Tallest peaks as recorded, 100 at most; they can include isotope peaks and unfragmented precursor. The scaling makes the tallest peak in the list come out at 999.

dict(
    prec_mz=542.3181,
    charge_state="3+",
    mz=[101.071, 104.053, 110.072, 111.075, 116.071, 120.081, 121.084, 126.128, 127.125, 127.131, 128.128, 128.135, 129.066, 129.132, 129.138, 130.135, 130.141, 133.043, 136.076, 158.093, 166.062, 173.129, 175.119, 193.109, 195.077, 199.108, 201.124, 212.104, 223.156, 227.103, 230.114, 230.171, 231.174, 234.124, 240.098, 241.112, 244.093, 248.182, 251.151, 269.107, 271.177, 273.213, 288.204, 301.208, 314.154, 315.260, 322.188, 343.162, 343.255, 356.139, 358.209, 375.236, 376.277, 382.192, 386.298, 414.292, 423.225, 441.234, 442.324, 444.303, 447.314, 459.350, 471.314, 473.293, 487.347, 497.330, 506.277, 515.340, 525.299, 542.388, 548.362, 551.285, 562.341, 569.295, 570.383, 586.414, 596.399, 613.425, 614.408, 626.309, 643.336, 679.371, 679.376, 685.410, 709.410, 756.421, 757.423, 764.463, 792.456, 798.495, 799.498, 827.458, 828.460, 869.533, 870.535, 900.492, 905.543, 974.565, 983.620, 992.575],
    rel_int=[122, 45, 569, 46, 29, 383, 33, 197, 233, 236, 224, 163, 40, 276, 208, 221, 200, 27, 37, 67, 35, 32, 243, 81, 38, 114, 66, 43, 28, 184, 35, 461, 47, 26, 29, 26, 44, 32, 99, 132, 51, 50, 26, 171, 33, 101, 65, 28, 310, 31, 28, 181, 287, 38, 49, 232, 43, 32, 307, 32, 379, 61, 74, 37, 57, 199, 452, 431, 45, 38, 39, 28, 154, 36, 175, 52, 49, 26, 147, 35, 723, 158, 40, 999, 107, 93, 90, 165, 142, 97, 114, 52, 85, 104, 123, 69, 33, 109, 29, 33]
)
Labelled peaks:
175.119 → y(1) +R
288.204 → y(2) +L
375.236 → y(3) +S
506.277 → y(4) +M
643.336 → y(5) +H
756.421 → y(6) +L
827.458 → y(7) +A
343.255 → b(1) +[+229.1629]-I
442.324 → b(2) +V
570.383 → b(3) +Q
685.410 → b(4) +D
798.495 → b(5) +L
869.533 → b(6) +A
158.093 → y(1)-NH3
271.177 → y(2)-NH3
358.209 → y(3)-NH3
626.309 → y(5)-NH3
315.260 → a(1)
173.129 → internal SL-CO
201.124 → internal SL
223.156 → internal LH-CO
241.112 → internal HM-CO
244.093 → internal QD
251.151 → internal LH
269.107 → internal HM
322.188 → internal ALH
343.162 → internal VQD
356.139 → internal HMS
382.192 → internal LHM
101.071 → imm(Q)
104.053 → imm(M)
110.072 → imm(H)
230.171 → intact tag
126.128 → tag reporter
127.125 → tag reporter
127.131 → tag reporter
128.128 → tag reporter
128.135 → tag reporter
129.132 → tag reporter
129.138 → tag reporter
130.135 → tag reporter
130.141 → tag reporter
111.075 → imm(H) iso1
231.174 → intact tag iso1
757.423 → y(6) iso1
Peptide: [+229.1629]-IVQDLALHMSLR
Probability: 0.99
Alternatives: none in contention
Mods: a TMT 6/10/11-plex tag on the N-terminus | Calculated monoisotopic mass: 1623.9333 Da | Bond coverage: 11 of 11 | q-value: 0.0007 | Protein: Replication factor C subunit 1 (RFC1, P35251) | Species: Homo sapiens | Residues the ladder does not order: none

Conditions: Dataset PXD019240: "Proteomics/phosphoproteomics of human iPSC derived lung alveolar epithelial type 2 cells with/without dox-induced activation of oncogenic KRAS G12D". The sample comes from Homo sapiens. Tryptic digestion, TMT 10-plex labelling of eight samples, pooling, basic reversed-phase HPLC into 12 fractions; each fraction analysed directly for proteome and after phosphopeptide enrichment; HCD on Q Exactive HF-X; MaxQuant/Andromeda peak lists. Recorded for this sample: strain: iPSC line with NKX2-1 GFP and SFTPC tdTomato reporters; material: iPSC-derived alveolar epithelial type 2 cells; genotype: doxycycline-inducible KRAS G12D in AAVS1; extract: whole proteome; tmt mix: doxycycline vs vehicle. Digestion was done with trypsin. What were the spectra measured on? Q Exactive HF-X. Fragment m/z values are singly charged equivalents where a charge could be assigned, and as recorded otherwise.